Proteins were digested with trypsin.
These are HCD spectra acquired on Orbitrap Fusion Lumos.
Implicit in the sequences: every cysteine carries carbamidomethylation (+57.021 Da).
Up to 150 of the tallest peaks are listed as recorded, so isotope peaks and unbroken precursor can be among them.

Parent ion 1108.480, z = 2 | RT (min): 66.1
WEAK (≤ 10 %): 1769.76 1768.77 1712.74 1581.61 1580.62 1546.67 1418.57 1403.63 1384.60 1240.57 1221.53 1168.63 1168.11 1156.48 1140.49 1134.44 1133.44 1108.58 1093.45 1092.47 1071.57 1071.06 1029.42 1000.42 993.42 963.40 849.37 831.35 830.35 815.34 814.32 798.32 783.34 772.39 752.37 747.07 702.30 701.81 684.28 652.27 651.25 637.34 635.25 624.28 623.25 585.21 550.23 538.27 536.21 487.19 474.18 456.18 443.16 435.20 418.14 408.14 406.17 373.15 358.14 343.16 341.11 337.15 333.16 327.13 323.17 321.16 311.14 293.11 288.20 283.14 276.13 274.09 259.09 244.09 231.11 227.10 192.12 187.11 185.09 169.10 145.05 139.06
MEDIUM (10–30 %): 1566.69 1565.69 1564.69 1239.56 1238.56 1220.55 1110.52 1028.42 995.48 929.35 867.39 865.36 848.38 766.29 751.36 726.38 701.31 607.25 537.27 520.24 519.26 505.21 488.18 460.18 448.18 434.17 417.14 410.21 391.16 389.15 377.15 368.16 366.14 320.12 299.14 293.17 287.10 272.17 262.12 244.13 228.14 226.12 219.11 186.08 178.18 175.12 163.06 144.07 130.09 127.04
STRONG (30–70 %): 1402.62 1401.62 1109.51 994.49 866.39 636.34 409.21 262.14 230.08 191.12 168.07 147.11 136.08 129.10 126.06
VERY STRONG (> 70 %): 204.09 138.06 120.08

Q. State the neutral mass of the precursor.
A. It is 2214.945 Da, since (m/z − 1.00728) × 2 gives that value.

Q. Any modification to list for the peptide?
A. No, nothing to report.

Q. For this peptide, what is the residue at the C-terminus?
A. Lysine, symbol K.

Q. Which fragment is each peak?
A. 147.11 is y_1, 262.14 is y_2, 409.21 is y_3, 537.27 is y_4, 636.34 is y_5, 751.36 is y_6, 866.39 is y_7, 994.49 is y_8, 1238.56 is y_10, 1401.62 is y_11, 701.31 is y_11++, 1564.69 is y_12, 1768.77 is y_14, 219.11 is b_2, 333.16 is b_3, 448.18 is b_4, 505.21 is b_5, 652.27 is b_6, 1580.62 is b_13, 129.10 is y_1-H2O, 130.09 is y_1-NH3, 244.13 is y_2-H2O, 519.26 is y_4-H2O, 520.24 is y_4-NH3, 848.38 is y_7-H2O, 1220.55 is y_10-H2O, 1221.53 is y_10-NH3, 1384.60 is y_11-NH3, 1546.67 is y_12-H2O, 487.19 is b_5-H2O, 488.18 is b_5-NH3, 635.25 is b_6-NH3, 798.32 is b_7-NH3, 191.12 is a_2, 624.28 is a_6, 228.14 is internal-VQ, 230.08 is internal-ND, 262.12 is internal-FN, 276.13 is internal-QF, 283.14 is internal-FY-CO, 287.10 is internal-NDG, 293.11 is internal-YE, 299.14 is internal-YY-CO, 311.14 is internal-FY, 320.12 is internal-DGF, 327.13 is internal-YY, 343.16 is internal-DVQ, 368.16 is internal-GFY, 377.15 is internal-FND, 391.16 is internal-QFD, 408.14 is internal-YED, 434.17 is internal-FNDG, 456.18 is internal-YYE, 474.18 is internal-DKDD, 120.08 is immonium F, 136.08 is immonium Y, 192.12 is a_2 isotope, 410.21 is y_3 isotope, 538.27 is y_4 isotope, 637.34 is y_5 isotope, 701.81 is y_11++ isotope, 752.37 is y_6 isotope, 849.37 is y_7-H2O isotope, 867.39 is y_7 isotope, 1239.56 is y_10 isotope, 1240.57 is y_10 2nd isotope, 1402.62 is y_11 isotope, 1403.63 is y_11 2nd isotope, 1565.69 is y_12 isotope, 1566.69 is y_12 2nd isotope, 1581.61 is b_13 isotope, 1769.76 is y_14 isotope

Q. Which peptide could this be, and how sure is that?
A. {"AFNDGFYYEDKDDVQFDK": "high"}

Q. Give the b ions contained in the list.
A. b2, b3, b4, b5, b6 and b13.

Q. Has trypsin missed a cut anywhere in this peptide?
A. Missed sites: 1, after K11.

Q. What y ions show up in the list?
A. y1, y2, y3, y4, y5, y6, y7, y8, y10, y11, y12 and y14.